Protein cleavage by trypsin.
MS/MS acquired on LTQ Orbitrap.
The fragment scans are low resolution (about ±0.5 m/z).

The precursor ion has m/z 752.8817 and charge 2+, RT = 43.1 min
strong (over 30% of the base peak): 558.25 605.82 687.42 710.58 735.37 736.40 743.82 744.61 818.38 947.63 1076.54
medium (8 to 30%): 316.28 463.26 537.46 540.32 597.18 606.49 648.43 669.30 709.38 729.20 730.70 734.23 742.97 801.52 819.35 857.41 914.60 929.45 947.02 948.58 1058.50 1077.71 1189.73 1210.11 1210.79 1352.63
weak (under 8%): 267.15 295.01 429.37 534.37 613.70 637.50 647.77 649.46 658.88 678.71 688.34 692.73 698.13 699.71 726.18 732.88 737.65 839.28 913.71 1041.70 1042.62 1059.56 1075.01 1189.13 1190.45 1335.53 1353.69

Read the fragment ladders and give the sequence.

Precursor: m/z 752.8817; charge: 2+; neutral mass: 1503.749 Da.

y series, reading in from the C-terminus, initial value water plus a proton (19.018):
y2 316.28: +297.26 = possibly C(+57.02) + H
y3 463.26: +146.98 = F
y4 534.37: +71.11 = A
y5 648.43: +114.06 = N
y7 818.38: +169.95 = possibly A + V, or G + L/I
y8 947.63: +129.25 = E
y9 1076.54: +128.91 = E
y 1210.79: +134.25 = a stretch of undetermined residues
Whole peptide (MH+) minus the last y ion: 293.97 = possibly F + F, or F + M(+15.99), or M + Y, or M(+15.99) + M(+15.99)

b series | from N-terminus | start H+ (1.007):
b2 295.01: +294.00 = possibly F + F, or F + M(+15.99), or M + Y, or M(+15.99) + M(+15.99)
b 429.37: +134.36 = a stretch of undetermined residues
b 558.25: +128.88 = E
b 857.41: +299.16 = possibly L/I + W
b 1189.73: +332.32 = a stretch of undetermined residues
b 1352.63: +162.90 = Y
Between the last b ion and the whole peptide (MH+ - H2O): 134.12 = a stretch of undetermined residues

These steps get as far as [294.00][134.36]EE[169.95]NAFY[134.12], leaving the gaps open.

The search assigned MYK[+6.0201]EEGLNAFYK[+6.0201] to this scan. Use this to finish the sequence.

MY weighs 294.104, for the gap of 294.00.
K[+6.0201] weighs 134.115, for the gap of 134.36.
GL weighs 170.106, for the gap of 169.95.
K[+6.0201] weighs 134.115, for the gap of 134.12.
Its calculated mass is 1503.747 Da, and the precursor gives 1503.749.

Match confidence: almost certain
What each peak is:
  267.15 a2
  295.01 b2
  316.28 y2
  429.37 b3
  463.26 y3
  534.37 y4
  540.32 b4-H2O
  558.25 b4
  605.82 y10 2+
  648.43 y5
  649.46 y5 isotope
  669.30 b5-H2O
  687.42 b5 or y11 2+
  726.18 b6-H2O
  743.82 precursor-H2O 2+
  801.52 y7-NH3
  818.38 y7
  819.35 y7 isotope
  839.28 b7-H2O
  857.41 b7
  929.45 y8-H2O
  947.63 y8
  948.58 y8 isotope
  1058.50 y9-H2O
  1076.54 y9
  1077.71 y9 isotope
  1189.73 b10
  1210.79 y10
  1335.53 b11-NH3
  1352.63 b11
  1353.69 b11 isotope